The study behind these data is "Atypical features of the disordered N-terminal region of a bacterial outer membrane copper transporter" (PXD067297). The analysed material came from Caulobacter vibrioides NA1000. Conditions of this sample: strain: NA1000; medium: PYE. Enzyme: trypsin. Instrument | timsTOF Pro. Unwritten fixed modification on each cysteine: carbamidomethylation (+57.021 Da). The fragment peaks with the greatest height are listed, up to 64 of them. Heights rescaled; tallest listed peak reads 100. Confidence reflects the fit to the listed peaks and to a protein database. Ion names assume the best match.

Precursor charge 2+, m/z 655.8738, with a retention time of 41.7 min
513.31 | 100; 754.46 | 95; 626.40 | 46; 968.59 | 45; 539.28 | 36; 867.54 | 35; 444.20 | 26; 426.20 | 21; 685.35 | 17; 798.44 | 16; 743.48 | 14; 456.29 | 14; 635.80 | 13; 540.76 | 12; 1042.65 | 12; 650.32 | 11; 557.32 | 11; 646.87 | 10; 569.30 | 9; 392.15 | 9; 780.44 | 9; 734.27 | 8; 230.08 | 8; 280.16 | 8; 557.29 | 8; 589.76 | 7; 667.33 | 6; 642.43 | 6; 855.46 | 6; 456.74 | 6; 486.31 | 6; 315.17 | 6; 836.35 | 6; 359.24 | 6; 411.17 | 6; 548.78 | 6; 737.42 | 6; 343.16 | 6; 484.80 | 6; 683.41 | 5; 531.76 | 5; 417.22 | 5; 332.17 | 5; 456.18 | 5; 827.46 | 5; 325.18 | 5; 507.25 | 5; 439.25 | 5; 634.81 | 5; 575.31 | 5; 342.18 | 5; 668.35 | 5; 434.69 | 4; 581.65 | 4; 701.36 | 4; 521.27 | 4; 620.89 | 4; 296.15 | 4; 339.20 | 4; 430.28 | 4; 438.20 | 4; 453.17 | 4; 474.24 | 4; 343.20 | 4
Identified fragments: 359.24 = y3 +ALR | 456.29 = y4 +P | 513.31 = y5 +G | 626.40 = y6 +L | 754.46 = y7 +Q | 867.54 = y8 +I | 968.59 = y9 +T | 484.80 = y9++ | 230.08 = b3 +GGD | 343.16 = b4 +L | 444.20 = b5 +T | 557.29 = b6 +I | 685.35 = b7 +Q | 798.44 = b8 +L | 855.46 = b9 +G | 737.42 = y7-NH3 | 426.20 = b5-H2O | 539.28 = b6-H2O | 667.33 = b7-H2O | 780.44 = b8-H2O | 315.17 = a4 | 827.46 = a9 | 646.87 = p-H2O++ | 339.20 = int. LGPA | 343.20 = int. TIQ
Peptide: GGDLTIQLGPALR (prob. 0.99)
Mods: none
Elemental formula: C57H99N17O18
Calculated mass: 1309.7354 Da
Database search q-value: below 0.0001
Precursor neutral mass: 1309.733 Da
Order not shown by the fragments: G1-D3, A11-R13